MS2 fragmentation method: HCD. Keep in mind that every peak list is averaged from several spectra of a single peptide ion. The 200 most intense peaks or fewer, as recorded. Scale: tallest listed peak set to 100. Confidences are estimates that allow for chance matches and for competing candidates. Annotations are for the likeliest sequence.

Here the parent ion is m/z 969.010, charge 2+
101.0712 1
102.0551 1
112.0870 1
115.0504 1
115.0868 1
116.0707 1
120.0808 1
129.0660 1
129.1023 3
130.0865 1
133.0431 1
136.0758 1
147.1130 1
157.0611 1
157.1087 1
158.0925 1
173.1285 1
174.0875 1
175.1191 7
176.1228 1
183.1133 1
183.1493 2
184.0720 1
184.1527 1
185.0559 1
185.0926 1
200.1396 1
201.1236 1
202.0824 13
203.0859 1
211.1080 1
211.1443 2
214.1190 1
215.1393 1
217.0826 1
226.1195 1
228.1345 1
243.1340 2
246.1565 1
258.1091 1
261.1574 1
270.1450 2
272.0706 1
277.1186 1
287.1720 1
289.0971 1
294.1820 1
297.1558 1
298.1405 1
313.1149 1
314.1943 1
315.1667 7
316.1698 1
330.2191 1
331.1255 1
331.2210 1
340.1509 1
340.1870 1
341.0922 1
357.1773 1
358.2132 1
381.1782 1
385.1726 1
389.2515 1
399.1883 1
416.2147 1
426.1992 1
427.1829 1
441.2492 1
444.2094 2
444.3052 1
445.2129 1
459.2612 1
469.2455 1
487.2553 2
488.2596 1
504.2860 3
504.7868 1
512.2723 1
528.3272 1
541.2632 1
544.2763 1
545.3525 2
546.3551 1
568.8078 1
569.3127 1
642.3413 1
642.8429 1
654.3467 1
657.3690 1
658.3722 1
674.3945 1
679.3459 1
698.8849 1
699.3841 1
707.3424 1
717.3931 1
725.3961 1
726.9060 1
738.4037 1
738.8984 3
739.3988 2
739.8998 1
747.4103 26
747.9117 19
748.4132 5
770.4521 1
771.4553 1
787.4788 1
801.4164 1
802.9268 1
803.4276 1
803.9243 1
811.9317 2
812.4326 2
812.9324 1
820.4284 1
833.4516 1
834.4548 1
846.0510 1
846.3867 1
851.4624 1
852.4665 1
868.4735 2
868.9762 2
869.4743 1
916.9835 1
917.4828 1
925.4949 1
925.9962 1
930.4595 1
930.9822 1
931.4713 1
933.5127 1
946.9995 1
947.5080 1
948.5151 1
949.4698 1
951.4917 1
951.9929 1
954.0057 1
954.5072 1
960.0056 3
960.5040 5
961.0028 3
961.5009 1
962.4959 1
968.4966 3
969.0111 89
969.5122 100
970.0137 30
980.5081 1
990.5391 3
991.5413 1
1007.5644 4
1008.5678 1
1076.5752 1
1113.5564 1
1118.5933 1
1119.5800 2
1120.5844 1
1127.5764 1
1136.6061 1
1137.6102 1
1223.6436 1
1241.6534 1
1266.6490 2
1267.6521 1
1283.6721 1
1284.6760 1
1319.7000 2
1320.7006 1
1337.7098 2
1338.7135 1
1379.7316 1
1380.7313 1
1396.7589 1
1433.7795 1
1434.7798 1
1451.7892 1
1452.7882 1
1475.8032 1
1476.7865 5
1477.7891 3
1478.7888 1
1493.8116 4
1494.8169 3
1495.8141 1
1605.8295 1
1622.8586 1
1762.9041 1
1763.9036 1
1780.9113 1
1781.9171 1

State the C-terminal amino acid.
R = arginine.

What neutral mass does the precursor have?
In daltons, 1936.005, from (m/z − 1.00728) × 2.

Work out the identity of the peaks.
y1 175.12; y2 331.22; y3 444.31; y4 545.35; y5 674.39; y6 787.48; y8 1007.56; y8^2+ 504.29; y9 1136.61; y9^2+ 568.81; y10 1283.67; y10^2+ 642.34; y11 1396.76; y11^2+ 698.88; y12 1493.81; y12^2+ 747.41; y13 1622.86; y13^2+ 811.93; y14^2+ 868.47; y15^2+ 925.49; b2 202.08; b3 315.17; b4 444.21; b5 541.26; b6 654.35; b7 801.42; b8 930.46; b15 1762.90; y1-H2O 157.11; y1-NH3 158.09; y2-NH3 314.19; y4-NH3 528.33; y5-NH3 657.37; y6-NH3 770.45; y7-NH3 933.51; y8-NH3 990.54; y9-H2O 1118.59; y9-NH3 1119.58; y10-NH3 1266.65; y11-NH3 1379.73; y12-H2O 1475.80; y12-NH3 1476.79; y12-H2O^2+ 738.40; y12-NH3^2+ 738.90; y13-NH3 1605.83; y13-H2O^2+ 802.93; y15-NH3^2+ 916.98; b2-H2O 184.07; b2-NH3 185.06; b3-H2O 297.16; b3-NH3 298.14; b4-H2O 426.20; b4-NH3 427.18; a2 174.09; a3 287.17; a4 416.21; parent-H2O^2+ 960.01; parent-NH3^2+ 960.50; parent^2+ 969.01; PL-CO internal 183.15; NL-CO internal 200.14; PL internal 211.14; TL internal 215.14; NL internal 228.13; LE internal 243.13; LF internal 261.16; FE internal 277.12; LEP internal 340.19; NLE internal 357.18; PLF internal 358.21; EPLF internal 487.26; PLFEG internal 544.28; PLFEGY internal 707.34; imm(E) 102.06; imm(R-NH3) 112.09; imm(F) 120.08; imm(Y) 136.08; y1 isotope 176.12; PL-CO internal isotope 184.15; b2 isotope 203.09; b3 isotope 316.17; b4 isotope 445.21; EPLF internal isotope 488.26; y8^2+ isotope 504.79; y4 isotope 546.36; y9^2+ isotope 569.31; y10^2+ isotope 642.84; y5-NH3 isotope 658.37; y11^2+ isotope 699.38; y12-NH3^2+ isotope 739.40; y12-NH3^2+ 2nd isotope 739.90; y12^2+ isotope 747.91; y12^2+ 2nd isotope 748.41; y6-NH3 isotope 771.46; y13-H2O^2+ isotope 803.43; y13-H2O^2+ 2nd isotope 803.92; y13^2+ isotope 812.43; y13^2+ 2nd isotope 812.93; y14^2+ isotope 868.98; y14^2+ 2nd isotope 869.47; y15-NH3^2+ isotope 917.48; y15^2+ isotope 926.00; parent-NH3^2+ isotope 961.00; parent-NH3^2+ 2nd isotope 961.50; parent^2+ isotope 969.51; parent^2+ 2nd isotope 970.01; y8-NH3 isotope 991.54; y8 isotope 1008.57; y9-NH3 isotope 1120.58; y9 isotope 1137.61; y10-NH3 isotope 1267.65; y10 isotope 1284.68; y11-NH3 isotope 1380.73; y12-NH3 isotope 1477.79; y12-NH3 2nd isotope 1478.79; y12 isotope 1494.82; y12 2nd isotope 1495.81; b15 isotope 1763.90

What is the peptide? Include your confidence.
SNLEPLFEGYIETLRR
Est. probability: 0.99

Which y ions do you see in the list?
y1, y2, y3, y4, y5, y6, y8, y9, y10, y11, y12, y13, y14 and y15.